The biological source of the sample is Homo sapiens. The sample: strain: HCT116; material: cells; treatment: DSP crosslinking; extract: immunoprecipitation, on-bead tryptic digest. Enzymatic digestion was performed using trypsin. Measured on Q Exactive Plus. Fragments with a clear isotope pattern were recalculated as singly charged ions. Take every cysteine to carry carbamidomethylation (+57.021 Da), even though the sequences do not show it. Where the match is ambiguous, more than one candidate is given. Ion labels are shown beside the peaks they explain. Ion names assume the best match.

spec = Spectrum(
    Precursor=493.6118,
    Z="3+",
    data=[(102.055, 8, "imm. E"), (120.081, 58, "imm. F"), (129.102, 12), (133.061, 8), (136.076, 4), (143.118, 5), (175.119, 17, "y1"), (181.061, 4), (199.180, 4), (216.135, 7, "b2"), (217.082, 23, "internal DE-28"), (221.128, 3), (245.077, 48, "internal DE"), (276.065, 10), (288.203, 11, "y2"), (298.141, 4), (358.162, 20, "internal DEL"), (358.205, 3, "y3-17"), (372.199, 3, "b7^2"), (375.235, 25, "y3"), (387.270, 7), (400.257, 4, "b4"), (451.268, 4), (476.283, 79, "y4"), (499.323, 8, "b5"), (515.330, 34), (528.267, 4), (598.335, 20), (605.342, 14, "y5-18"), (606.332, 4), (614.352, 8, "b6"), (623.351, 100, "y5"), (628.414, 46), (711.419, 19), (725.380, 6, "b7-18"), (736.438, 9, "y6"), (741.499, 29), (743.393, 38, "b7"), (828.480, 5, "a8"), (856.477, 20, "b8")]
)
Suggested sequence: SKIAVDELFTSLR
Confidence in the match: 98%
Modifications: none | Elemental formula: C66H111N17O21 | Theoretical neutral mass: 1477.8140 Da | Explained intensity: 70% | Bond coverage: 10 of 12 | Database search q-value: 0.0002 | Protein match: Sec1 family domain-containing protein 2 (SCFD2, Q8WU76) | Neutral mass: 1477.814 Da